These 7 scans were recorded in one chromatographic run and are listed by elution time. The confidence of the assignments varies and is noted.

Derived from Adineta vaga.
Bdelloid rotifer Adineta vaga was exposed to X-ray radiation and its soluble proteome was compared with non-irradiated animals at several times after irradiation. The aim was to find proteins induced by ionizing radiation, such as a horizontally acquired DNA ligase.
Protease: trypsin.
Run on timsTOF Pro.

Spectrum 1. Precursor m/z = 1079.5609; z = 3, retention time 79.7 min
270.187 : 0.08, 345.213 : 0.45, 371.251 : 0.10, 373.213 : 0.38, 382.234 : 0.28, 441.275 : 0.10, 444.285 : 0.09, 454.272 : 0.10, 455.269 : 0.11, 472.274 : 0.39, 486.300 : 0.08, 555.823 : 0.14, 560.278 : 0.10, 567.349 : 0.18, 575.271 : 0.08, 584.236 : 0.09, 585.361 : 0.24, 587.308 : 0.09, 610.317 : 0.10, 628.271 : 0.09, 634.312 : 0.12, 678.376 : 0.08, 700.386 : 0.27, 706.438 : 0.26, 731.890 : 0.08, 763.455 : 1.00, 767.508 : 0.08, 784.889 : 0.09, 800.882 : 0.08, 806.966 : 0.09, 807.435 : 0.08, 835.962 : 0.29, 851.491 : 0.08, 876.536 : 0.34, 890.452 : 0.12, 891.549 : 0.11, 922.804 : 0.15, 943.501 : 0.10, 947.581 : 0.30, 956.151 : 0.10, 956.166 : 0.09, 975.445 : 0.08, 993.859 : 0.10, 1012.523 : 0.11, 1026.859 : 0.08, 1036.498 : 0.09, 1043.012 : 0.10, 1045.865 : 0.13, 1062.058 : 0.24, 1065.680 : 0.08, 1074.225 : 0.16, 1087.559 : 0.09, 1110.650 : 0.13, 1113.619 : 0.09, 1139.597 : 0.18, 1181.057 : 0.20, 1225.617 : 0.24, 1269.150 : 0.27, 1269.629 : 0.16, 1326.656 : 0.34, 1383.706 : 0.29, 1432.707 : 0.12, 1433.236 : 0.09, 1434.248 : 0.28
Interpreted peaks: 763.455 -> y6, 382.234 -> y6++, 876.536 -> y7, 947.581 -> y8, 1110.650 -> y9, 555.823 -> y9++, 1139.597 -> y20++, 1225.617 -> y22++, 1269.150 -> y23++, 1326.656 -> y24++, 1432.707 -> y26++, 373.213 -> b4, 472.274 -> b5, 585.361 -> b6, 700.386 -> b7, 1181.057 -> b23++, 454.272 -> b5-H2O, 567.349 -> b6-H2O, 345.213 -> a4
Peptide call: TTGIVLDSGDGVTHDVPIYEGYALPH[+57.0215]AILR
Confidence: very weak

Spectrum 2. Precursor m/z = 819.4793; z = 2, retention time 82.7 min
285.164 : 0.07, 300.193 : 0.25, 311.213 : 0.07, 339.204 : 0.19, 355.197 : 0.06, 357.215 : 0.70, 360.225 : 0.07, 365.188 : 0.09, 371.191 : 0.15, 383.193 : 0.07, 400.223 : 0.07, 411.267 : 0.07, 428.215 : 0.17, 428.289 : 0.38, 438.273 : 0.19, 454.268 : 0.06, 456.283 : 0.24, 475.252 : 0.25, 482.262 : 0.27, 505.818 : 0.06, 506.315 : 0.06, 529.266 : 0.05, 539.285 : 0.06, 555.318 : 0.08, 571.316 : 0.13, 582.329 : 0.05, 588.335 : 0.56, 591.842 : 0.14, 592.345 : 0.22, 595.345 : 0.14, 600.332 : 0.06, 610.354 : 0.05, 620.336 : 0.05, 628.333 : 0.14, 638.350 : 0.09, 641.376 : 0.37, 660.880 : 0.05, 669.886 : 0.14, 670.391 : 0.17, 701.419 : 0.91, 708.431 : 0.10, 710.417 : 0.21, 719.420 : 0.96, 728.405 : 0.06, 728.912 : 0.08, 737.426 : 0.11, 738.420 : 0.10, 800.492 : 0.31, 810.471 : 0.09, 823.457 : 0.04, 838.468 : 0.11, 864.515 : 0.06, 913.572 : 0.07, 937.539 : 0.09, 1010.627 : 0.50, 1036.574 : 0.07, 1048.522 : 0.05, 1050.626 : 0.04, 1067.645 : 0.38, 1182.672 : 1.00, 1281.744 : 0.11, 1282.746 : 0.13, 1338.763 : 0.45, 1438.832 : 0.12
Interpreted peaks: 360.225 -> y3, 475.252 -> y4, 588.335 -> y5, 701.419 -> y6, 800.492 -> y7, 913.572 -> y8, 1010.627 -> y9, 505.818 -> y9++, 1067.645 -> y10, 1182.672 -> y11, 591.842 -> y11++, 1281.744 -> y12, 641.376 -> y12++, 1338.763 -> y13, 669.886 -> y13++, 719.420 -> y14++, 300.193 -> b3, 357.215 -> b4, 456.283 -> b5, 571.316 -> b6, 628.333 -> b7, 838.468 -> b9, 937.539 -> b10, 1050.626 -> b11, 660.880 -> y13-H2O++, 710.417 -> y14-H2O++, 339.204 -> b4-H2O, 438.273 -> b5-H2O, 428.289 -> a5, 600.332 -> a7, 810.471 -> precursor-H2O++, 371.191 -> int VGVN[+0.9840], 383.193 -> int N[+0.9840]GPL, 506.315 -> y9++ 13C, 670.391 -> y13++ 13C, 1282.746 -> y12 13C
Peptide call: TVVGVN[+0.9840]GPLVILDNVK
Confidence: very strong
Modifications: deamidation on N6; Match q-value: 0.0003

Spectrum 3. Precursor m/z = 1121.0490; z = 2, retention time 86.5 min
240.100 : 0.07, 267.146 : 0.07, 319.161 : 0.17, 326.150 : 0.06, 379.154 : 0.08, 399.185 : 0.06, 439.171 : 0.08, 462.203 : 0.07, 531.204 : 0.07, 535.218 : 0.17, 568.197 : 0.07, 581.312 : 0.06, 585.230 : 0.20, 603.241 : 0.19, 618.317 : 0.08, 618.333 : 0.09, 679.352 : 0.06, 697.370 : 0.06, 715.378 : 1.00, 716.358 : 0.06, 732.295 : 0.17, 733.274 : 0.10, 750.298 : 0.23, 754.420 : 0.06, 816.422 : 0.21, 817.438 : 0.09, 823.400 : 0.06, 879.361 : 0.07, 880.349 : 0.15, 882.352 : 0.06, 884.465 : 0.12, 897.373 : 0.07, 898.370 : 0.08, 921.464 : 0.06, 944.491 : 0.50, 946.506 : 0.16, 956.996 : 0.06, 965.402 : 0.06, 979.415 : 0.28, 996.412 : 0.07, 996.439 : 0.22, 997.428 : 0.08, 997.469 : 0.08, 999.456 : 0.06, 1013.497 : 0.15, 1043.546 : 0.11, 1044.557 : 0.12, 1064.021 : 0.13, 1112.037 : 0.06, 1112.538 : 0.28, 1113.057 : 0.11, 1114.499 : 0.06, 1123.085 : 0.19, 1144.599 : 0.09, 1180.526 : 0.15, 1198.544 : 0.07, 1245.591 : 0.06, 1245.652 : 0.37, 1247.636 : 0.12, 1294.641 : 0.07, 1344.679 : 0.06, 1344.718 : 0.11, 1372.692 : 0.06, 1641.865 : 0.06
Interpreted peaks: 319.161 -> y3, 618.317 -> y5, 715.378 -> y6, 816.422 -> y7, 944.491 -> y8, 1043.546 -> y9, 1144.599 -> y10, 1245.652 -> y11, 1344.718 -> y12, 1013.497 -> y18++, 1064.021 -> y19++, 603.241 -> b6, 750.298 -> b7, 897.373 -> b8, 996.439 -> b9, 1198.544 -> b11, 697.370 -> y6-H2O, 585.230 -> b6-H2O, 732.295 -> b7-H2O, 733.274 -> b7-NH3, 879.361 -> b8-H2O, 880.349 -> b8-NH3, 979.415 -> b9-NH3, 1180.526 -> b11-H2O, 1112.037 -> precursor-H2O++, 1112.538 -> precursor-NH3++, 898.370 -> b8 13C, 1044.557 -> y9 13C
Peptide call: NTN[+0.9840]GSQFFVTTVQTPWLDGK
Confidence: moderate
Could also be: N[+0.9840]TNGSQFFVTTVQTPWLDGK (very weak); NTNGSQ[+0.9840]FFVTTVQTPWLDGK (very weak)
Localization is not certain.

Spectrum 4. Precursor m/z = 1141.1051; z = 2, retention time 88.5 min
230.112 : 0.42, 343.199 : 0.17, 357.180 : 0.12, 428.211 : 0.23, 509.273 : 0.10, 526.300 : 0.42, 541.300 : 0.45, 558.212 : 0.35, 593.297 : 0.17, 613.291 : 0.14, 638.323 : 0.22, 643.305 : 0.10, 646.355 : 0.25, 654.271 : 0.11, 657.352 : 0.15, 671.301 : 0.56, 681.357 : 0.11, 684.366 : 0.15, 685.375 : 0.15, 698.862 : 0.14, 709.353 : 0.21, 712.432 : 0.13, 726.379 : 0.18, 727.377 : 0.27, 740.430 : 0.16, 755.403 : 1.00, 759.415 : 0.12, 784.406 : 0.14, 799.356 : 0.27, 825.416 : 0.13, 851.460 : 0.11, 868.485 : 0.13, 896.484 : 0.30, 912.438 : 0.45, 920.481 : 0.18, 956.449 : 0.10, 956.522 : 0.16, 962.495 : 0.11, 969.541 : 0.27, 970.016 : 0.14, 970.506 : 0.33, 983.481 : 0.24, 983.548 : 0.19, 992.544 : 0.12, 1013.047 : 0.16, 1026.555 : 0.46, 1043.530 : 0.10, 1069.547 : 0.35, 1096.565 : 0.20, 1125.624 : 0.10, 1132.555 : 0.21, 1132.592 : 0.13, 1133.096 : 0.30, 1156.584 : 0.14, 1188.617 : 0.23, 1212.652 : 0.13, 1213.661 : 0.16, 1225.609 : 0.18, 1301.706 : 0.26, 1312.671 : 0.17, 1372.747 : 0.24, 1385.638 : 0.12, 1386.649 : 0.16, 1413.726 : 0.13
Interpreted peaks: 230.112 -> y2, 343.199 -> y3, 684.366 -> y7, 755.403 -> y8, 868.485 -> y9, 969.541 -> y10, 1125.624 -> y12, 1212.652 -> y13, 956.449 -> b8, 1069.547 -> b9, 1156.584 -> b10, 1312.671 -> b12, 1413.726 -> b13, 920.481 -> b18++, 970.016 -> b19++, 1026.555 -> b20++, 851.460 -> y9-NH3, 698.862 -> b13-NH3++, 1132.592 -> precursor-NH3++, 1133.096 -> precursor-NH3++ 13C, 1213.661 -> y13 13C
Peptide call: NDEELNKLLSGVTIAQGGVLPN
Confidence: strong
Modifications: none; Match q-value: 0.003; Cleavage: one end was not made by the enzyme

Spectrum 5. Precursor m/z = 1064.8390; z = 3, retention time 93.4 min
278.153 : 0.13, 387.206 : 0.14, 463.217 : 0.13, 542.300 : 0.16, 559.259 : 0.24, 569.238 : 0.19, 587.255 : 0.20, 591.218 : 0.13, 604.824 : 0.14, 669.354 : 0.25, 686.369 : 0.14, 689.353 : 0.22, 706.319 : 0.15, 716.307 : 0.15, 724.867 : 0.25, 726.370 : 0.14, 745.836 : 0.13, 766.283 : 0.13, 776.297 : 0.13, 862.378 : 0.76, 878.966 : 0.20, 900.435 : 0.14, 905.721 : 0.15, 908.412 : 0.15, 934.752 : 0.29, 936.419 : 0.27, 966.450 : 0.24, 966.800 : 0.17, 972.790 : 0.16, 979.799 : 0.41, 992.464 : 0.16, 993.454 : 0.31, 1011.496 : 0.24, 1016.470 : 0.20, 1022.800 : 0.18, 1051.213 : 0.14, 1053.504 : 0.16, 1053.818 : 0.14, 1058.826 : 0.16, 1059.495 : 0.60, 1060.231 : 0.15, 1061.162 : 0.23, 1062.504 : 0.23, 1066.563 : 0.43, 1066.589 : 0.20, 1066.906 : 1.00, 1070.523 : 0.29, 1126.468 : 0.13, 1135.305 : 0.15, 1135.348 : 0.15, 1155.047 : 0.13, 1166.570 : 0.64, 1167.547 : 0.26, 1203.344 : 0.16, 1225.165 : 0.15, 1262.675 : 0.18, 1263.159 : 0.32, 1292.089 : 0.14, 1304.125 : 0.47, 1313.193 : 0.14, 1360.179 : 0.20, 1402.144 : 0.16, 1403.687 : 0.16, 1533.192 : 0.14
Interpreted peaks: 278.153 -> y2, 1070.523 -> y9, 689.353 -> y12++, 724.867 -> y13++, 1360.179 -> y24++, 1403.687 -> y25++, 1011.496 -> y27+++, 587.255 -> b5, 862.378 -> b7, 1053.504 -> y9-NH3, 569.238 -> b5-H2O, 716.307 -> b6-H2O, 1292.089 -> b23-H2O++, 559.259 -> a5, 1058.826 -> precursor-H2O+++
Peptide call: C[+57.0215]PESLFQPSFLGMEVAGIHETTFNSIMK, carrying a sodium ion in place of a proton (+21.982 Da) at an undetermined site
Confidence: weak

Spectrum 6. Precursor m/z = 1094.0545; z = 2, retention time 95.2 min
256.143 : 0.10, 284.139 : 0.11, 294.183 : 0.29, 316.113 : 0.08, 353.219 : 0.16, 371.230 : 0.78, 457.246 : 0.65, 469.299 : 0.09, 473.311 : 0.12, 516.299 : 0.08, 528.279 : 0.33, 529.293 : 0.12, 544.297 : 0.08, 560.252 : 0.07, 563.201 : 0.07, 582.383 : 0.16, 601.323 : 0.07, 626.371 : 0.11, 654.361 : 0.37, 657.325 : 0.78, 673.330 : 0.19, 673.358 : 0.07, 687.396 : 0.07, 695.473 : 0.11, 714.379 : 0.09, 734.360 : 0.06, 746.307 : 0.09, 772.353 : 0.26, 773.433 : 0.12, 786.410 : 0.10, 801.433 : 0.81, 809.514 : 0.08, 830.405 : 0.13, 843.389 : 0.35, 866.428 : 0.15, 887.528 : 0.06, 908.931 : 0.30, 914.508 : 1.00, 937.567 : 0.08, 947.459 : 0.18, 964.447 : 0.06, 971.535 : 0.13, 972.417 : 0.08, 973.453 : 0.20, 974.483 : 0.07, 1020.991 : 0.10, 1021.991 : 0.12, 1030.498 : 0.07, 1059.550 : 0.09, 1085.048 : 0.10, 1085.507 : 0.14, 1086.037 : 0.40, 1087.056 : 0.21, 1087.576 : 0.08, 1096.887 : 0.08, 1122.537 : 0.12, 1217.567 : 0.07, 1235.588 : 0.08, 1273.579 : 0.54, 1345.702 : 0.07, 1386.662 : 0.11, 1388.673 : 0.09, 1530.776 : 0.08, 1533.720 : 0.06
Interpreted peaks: nothing assigned
Peptide call: unidentified

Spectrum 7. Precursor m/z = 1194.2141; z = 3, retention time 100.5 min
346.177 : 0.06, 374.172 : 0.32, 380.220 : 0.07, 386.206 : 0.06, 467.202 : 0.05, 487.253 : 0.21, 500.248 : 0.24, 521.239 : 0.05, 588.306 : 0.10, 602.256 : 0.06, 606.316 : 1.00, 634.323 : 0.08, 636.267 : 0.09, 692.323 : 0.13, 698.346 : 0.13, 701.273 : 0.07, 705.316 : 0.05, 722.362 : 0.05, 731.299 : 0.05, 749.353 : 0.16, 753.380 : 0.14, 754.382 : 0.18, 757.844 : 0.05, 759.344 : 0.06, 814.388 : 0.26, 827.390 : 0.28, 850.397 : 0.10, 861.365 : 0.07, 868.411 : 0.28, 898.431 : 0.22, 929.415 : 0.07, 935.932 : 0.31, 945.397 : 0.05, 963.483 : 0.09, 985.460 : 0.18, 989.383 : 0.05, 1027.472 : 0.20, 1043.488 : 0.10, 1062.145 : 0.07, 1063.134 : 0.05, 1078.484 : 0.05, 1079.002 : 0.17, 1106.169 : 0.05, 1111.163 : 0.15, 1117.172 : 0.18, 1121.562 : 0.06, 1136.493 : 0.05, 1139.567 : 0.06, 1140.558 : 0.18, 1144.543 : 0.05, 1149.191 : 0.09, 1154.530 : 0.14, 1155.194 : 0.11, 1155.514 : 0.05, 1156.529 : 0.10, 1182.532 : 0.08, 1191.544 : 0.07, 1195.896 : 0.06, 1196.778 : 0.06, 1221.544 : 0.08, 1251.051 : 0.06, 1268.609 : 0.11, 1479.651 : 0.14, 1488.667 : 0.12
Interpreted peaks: 380.220 -> y3, 606.316 -> y5, 753.380 -> y6, 868.411 -> y7, 1139.567 -> y10, 386.206 -> b4, 500.248 -> b5, 698.346 -> b7, 827.390 -> b8, 898.431 -> b9, 1027.472 -> b10, 1140.558 -> b11, 1268.609 -> b12, 588.306 -> y5-H2O, 850.397 -> y7-H2O, 963.483 -> y8-H2O, 1121.562 -> y10-H2O, 374.172 -> int FPE, 487.253 -> int PEFL, 521.239 -> int FPEF
Peptide call: SLGQNPTEAELQDMINEVDADGNGTIDFPEFLT
Confidence: strong
Modifications: none; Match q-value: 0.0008; Cleavage: one end was not made by the enzyme